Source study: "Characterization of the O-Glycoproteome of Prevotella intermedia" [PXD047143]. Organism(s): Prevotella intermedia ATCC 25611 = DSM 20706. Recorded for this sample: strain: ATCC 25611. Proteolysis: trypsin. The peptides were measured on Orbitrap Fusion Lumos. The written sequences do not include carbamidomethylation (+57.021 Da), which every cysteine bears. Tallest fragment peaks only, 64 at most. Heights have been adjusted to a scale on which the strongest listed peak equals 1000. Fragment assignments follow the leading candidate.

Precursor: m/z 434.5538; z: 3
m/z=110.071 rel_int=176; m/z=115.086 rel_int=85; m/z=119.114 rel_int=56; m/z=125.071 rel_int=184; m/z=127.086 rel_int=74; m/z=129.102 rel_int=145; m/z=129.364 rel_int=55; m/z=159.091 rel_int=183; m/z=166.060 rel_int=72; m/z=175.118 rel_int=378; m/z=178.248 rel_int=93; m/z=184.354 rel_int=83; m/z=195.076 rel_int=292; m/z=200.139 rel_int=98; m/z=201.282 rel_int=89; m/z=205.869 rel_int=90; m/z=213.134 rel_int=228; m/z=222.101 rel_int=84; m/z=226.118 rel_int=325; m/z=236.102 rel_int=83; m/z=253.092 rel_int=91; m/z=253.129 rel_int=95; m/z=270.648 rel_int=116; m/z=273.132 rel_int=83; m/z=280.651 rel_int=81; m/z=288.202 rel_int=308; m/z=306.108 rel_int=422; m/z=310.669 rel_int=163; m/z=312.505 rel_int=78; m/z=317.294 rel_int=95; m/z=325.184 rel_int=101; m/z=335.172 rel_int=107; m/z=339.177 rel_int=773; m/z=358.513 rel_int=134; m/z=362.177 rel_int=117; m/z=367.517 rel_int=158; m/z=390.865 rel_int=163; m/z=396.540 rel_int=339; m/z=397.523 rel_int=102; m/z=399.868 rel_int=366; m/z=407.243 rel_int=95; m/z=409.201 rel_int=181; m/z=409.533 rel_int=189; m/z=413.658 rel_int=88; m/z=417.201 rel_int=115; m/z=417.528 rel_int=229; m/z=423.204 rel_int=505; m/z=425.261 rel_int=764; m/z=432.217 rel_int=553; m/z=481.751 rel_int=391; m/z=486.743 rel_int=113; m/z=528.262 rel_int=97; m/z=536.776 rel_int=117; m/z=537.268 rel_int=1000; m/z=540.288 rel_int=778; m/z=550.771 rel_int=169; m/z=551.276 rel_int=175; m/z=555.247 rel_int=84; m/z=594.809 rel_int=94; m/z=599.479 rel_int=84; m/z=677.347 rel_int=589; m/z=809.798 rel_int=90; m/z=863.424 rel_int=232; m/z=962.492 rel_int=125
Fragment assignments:
175.118: y1 +R
288.202: y2 +I
425.261: y3 +H
213.134: y3²⁺
540.288: y4 +D
270.648: y4²⁺
677.347: y5 +H
339.177: y5²⁺
863.424: y6 +W
432.217: y6²⁺
962.492: y7 +V
481.751: y7²⁺
396.540: y9³⁺ +PQ
536.776: y8-H2O²⁺
537.268: y8-NH3²⁺
195.076: b2-NH3
226.118: int(PQ)
253.092: int(HD)
325.184: int(PQV)
110.071: immonium H
159.091: immonium W
Likeliest peptide: NPQVWHDHIR
Posterior probability: 0.99
Could also be: none found
Intensity explained: 58%
Bonds covered: 8 of 9
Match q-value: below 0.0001
Neutral mass: 1300.640 Da
Order not fixed by the main ion series: P2-Q3